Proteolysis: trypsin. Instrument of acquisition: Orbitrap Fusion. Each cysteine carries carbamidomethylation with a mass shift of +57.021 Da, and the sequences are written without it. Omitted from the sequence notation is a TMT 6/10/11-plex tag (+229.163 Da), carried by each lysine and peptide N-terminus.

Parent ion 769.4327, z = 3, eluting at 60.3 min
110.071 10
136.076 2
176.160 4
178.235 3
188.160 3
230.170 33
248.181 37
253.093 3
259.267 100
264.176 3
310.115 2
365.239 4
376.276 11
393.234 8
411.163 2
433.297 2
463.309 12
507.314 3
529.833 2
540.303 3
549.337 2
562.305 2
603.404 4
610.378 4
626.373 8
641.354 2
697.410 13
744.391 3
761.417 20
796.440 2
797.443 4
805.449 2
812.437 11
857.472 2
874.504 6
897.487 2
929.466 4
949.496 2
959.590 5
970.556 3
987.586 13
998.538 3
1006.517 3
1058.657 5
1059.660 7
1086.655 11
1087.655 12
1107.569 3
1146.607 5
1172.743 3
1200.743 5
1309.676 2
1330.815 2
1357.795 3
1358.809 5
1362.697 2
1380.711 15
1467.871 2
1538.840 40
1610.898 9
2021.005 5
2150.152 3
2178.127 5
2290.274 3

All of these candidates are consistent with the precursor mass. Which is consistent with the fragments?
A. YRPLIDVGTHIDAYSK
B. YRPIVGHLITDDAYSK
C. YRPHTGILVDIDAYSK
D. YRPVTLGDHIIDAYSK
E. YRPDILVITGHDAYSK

The answer is E.

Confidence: firm
Identified fragments:
| m/z | ion |
|---|---|
| 230.170 | cleaved tag |
| 761.417 | b4 |
| 987.586 | b6 |
| 697.410 | y4 |
| 463.309 | y2 |
| 1087.655 | b7 isotope |
| 376.276 | y1 |
| 812.437 | y5 |
| 1086.655 | b7 |
| 110.071 | H immonium |
| 626.373 | y3 |
| 393.234 | b1 |
| 874.504 | b5 |
| 1058.657 | a7 |
| 959.590 | a6 |
| 365.239 | a1 |
| 1107.569 | y8 |
| 1006.517 | y7 |
| 744.391 | b4-NH3 |
| 970.556 | b6-NH3 |
| 857.472 | b5-NH3 |
| 805.449 | b12++ |
| 411.163 | internal-TGHD |
| 949.496 | y6 |
| 136.076 | Y immonium |
| 796.440 | b12-H2O++ |
| 310.115 | internal-GHD |
| 549.337 | b2 |
Probable co-eluting peptide: YFTTGEFSK, 2+, precursor 769.42. Ions: b2 540.303, y3 610.378, b3 641.354, y6 897.487, y7 998.538